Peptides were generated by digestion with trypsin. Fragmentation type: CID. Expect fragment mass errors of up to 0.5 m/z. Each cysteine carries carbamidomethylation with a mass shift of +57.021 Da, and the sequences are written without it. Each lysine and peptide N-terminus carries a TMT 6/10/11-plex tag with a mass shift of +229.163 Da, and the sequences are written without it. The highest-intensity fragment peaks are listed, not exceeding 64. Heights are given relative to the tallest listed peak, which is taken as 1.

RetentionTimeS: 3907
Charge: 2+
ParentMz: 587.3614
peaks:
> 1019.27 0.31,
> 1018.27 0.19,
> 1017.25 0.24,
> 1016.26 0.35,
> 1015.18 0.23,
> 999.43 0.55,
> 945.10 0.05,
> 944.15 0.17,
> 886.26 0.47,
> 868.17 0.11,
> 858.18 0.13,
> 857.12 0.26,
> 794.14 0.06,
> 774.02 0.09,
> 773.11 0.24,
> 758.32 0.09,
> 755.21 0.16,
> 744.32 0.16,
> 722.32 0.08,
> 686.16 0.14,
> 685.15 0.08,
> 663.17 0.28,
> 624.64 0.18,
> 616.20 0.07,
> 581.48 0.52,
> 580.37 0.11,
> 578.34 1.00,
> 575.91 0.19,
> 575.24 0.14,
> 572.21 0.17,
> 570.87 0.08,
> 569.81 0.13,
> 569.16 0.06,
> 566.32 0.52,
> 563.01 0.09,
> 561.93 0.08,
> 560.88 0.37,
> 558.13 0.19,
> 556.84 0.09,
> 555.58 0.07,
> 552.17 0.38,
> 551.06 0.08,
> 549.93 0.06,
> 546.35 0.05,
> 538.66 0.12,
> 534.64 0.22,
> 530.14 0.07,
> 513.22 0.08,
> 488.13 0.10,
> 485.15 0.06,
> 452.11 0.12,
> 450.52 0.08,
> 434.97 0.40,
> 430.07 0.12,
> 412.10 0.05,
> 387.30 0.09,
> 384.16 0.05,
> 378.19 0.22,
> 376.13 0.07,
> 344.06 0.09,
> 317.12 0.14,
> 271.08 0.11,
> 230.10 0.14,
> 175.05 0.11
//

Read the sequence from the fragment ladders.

Neutral precursor mass: 1172.708 Da, from m/z 587.3614 at charge 2+.

y series, C-terminal residue first, counted from water plus a proton (19.018):
y1 175.05: +156.03 = R
y 488.13: +313.08 = an unassigned stretch
y 616.20: +128.07 = Q
y 744.32: +128.12 = Q
y 857.12: +112.80 = L/I
Delta (MH+ - last y): 316.60 = S with the terminal +229.16

b series from the N-terminal end, starting value H+ (1.007):
b1 317.12: +316.11 = S with the terminal +229.16
b2 430.07: +112.95 = L/I
b3 558.13: +128.06 = Q
b4 686.16: +128.03 = Q
b5 773.11: +86.95 = S
b6 886.26: +113.15 = L/I
b7 999.43: +113.17 = L/I
From the last b ion to the whole peptide (MH+, less water): 156.27 = R

Assigned peptide SLQQSLLR, theoretical mass 1172.708 Da. Telling L from I takes more than these masses.

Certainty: 99%
Explained peaks: y1+ = 175.05, b1+ = 317.12, y3-NH3+ = 384.16, b2-H2O+ = 412.10, b2+ = 430.07, y4+ = 488.13, a3+ = 530.14, b3+ = 558.13, parent-H2O++ = 578.34, y5+ = 616.20, b4+ = 686.16, y6+ = 744.32, b5-H2O+ = 755.21, b5+ = 773.11, b5+ 13C = 774.02, y7+ = 857.12, y7+ 13C = 858.18, b6-H2O+ = 868.17, b6+ = 886.26, b7+ = 999.43